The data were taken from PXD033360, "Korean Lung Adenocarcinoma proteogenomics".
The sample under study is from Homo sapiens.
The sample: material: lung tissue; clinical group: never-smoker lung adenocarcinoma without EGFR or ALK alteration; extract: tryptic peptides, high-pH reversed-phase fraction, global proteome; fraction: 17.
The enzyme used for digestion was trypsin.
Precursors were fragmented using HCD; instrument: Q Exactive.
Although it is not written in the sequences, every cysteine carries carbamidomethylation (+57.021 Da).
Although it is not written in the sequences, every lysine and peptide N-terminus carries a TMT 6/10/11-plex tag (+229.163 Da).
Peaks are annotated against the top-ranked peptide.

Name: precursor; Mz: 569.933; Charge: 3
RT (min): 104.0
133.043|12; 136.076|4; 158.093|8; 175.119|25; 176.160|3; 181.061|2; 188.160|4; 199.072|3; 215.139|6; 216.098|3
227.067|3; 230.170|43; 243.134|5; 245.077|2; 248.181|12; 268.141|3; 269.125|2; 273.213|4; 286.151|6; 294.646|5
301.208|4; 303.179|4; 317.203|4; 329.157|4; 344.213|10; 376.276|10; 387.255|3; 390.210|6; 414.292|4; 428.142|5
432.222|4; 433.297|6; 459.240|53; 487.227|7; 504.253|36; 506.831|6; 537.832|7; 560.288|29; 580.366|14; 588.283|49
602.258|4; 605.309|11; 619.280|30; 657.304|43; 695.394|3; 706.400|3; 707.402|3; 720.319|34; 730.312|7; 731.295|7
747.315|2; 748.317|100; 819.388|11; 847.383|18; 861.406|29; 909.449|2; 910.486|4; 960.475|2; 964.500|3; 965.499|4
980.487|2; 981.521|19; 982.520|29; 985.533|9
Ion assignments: 133.043 is imm C(cam), 158.093 is y1-NH3+, 175.119 is y1+, 215.139 is LE-CO internal, 216.098 is SQ internal, 227.067 is DE-H2O internal, 230.170 is tag ion, 243.134 is LE internal, 245.077 is DE internal, 286.151 is y2-NH3+, 303.179 is y2+, 344.213 is b1+, 390.210 is y3+, 459.240 is b2+, 487.227 is y4-NH3+, 504.253 is y4+, 560.288 is a3+, 588.283 is b3+, 602.258 is y5-NH3+, 619.280 is y5+, 720.319 is a4+, 748.317 is b4+, 819.388 is a5+, 847.383 is b5+, 861.406 is y7+, 960.475 is b6+
Possible identities:
1. NDECVLEDNSQR, probability 99%
Elemental formula: C64[13C]4H111N20[15N]O28S
Calculated mass: 1706.7733 Da
Matched intensity: 67%
Cleavages seen: 11 of 11
Neutral mass: 1706.777 Da
Order not shown by the fragments: none